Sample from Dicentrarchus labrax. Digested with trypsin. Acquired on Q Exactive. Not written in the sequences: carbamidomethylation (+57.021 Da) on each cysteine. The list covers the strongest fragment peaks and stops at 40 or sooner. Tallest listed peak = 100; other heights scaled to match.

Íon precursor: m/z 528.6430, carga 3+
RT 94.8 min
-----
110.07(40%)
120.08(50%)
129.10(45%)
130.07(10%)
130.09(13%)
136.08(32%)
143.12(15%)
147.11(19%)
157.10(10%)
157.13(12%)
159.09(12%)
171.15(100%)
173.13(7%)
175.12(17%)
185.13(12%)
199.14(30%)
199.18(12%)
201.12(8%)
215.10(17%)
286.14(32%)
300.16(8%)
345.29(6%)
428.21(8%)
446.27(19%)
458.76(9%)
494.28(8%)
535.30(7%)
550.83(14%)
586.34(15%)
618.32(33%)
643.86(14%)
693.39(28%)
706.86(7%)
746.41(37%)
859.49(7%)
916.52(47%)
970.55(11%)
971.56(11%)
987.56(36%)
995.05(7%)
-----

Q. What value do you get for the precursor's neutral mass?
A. 1582.907 Da = 3 × (m/z − 1.00728).

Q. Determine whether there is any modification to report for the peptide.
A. Modifications to report: none.

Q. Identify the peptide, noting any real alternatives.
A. {"VVVDALAGLKGDLTGR": 0.99}

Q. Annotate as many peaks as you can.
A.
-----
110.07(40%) [n/a]
120.08(50%) [n/a]
129.10(45%) [n/a]
130.07(10%) [n/a]
130.09(13%) [n/a]
136.08(32%) [n/a]
143.12(15%) [n/a]
147.11(19%) [n/a]
157.10(10%) [n/a]
157.13(12%) [internal-AL-CO]
159.09(12%) [n/a]
171.15(100%) [a2+]
173.13(7%) [n/a]
175.12(17%) [y1+]
185.13(12%) [internal-AL]
199.14(30%) [b2+]
199.18(12%) [n/a]
201.12(8%) [n/a]
215.10(17%) [internal-VD]
286.14(32%) [internal-VDA]
300.16(8%) [internal-DAL]
345.29(6%) [n/a]
428.21(8%) [n/a]
446.27(19%) [y4+]
458.76(9%) [y9++]
494.28(8%) [y10++]
535.30(7%) [n/a]
550.83(14%) [y11++]
586.34(15%) [y12++]
618.32(33%) [y6+]
643.86(14%) [y13++]
693.39(28%) [y14++]
706.86(7%) [n/a]
746.41(37%) [y7+]
859.49(7%) [n/a]
916.52(47%) [y9+]
970.55(11%) [n/a]
971.56(11%) [n/a]
987.56(36%) [y10+]
995.05(7%) [n/a]
-----

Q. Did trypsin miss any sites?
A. 1, C-terminal to K10.